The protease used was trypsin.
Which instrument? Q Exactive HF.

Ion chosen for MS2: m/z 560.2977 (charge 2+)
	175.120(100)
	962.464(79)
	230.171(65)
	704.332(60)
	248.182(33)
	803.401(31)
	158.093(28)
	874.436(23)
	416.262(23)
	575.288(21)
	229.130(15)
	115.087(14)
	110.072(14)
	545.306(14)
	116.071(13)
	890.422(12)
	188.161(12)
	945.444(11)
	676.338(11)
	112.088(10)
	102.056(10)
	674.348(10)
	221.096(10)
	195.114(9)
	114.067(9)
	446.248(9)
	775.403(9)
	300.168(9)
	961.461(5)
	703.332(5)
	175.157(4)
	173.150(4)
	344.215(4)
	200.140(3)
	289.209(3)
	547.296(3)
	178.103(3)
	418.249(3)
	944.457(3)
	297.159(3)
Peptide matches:
* [TMT6plex]-SEEEVAAR (confidence 0.99)
PTMs: a TMT 6/10/11-plex tag on the N-terminus | Molecular formula: C43[13C]4H79N12[15N]O18 | Theoretical neutral mass: 1118.5771 Da | Mass error: +3.4 ppm | Share of listed intensity explained: 65% | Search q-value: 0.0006 | Neutral mass: 1118.581 Da | Order taken from the database: S1-E2
Explained peaks: y1 175.120, tag ion 230.171, b4 704.332, b5 803.401, y1-NH3 158.093, b6 874.436, y4 416.262, b3 575.288, y2-NH3 229.130, y5 545.306, a4 676.338, Imm-R-NH3 112.088, Imm-E 102.056, y6 674.348, b2 446.248, a5 775.403, y3-NH3 300.168, a1 289.209, a3 547.296, a2 418.249